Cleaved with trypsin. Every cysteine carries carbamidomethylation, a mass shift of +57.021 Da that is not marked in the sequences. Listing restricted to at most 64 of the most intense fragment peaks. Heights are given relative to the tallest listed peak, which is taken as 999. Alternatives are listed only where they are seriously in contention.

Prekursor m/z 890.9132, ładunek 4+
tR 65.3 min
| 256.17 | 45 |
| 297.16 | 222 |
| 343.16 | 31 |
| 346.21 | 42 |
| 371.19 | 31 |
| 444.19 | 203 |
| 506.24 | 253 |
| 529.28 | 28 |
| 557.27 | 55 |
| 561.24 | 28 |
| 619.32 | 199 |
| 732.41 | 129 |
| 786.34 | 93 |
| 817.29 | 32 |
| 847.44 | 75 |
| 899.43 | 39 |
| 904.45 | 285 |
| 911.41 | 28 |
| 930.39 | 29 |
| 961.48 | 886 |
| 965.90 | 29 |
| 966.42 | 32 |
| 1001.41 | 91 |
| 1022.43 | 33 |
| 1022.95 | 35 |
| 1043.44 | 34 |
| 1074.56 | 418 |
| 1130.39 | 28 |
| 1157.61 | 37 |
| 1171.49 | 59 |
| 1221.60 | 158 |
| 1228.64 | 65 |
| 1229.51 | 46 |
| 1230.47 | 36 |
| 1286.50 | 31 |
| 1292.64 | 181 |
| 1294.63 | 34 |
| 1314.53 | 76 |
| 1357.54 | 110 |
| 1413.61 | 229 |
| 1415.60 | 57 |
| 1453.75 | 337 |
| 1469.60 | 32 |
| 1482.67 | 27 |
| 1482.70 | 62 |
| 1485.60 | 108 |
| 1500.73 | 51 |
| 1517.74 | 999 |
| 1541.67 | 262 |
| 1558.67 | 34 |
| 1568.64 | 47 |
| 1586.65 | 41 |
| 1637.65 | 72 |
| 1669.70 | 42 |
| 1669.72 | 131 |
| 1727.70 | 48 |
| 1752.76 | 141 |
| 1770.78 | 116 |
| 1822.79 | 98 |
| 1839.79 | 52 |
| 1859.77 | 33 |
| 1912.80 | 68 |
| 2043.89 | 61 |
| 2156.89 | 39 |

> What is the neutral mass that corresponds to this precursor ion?
The value is 3559.624 Da, the product of (m/z − 1.00728) and 4.

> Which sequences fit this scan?
AIADCGFEHPSEVQQTCIPQAM(+15.99)LGGDIICQAK [very high]

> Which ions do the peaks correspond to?
* 346.21 = y3+
* 506.24 = y4+
* 619.32 = y5+
* 732.41 = y6+
* 847.44 = y7+
* 904.45 = y8+
* 961.48 = y9+
* 1074.56 = y10+
* 1221.60 = y11+
* 1292.64 = y12+
* 1517.74 = y14+
* 256.17 = b3+
* 371.19 = b4+
* 1001.41 = b9+
* 1314.53 = b12+
* 1413.61 = b13+
* 1541.67 = b14+
* 1669.72 = b15+
* 1770.78 = b16+
* 965.90 = b17++
* 2043.89 = b18+
* 1228.64 = y12-CH4SO+
* 1453.75 = y14-CH4SO+
* 1500.73 = y14-NH3+
* 1752.76 = b16-H2O+
* 1912.80 = b17-H2O+
* 297.16 = PQA internal
* 343.16 = LGGD internal
* 444.19 = PQAM(+15.99) internal
* 557.27 = PQAM(+15.99)L internal

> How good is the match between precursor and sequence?
The error is +0.9 ppm relative to the theoretical m/z of 890.9124.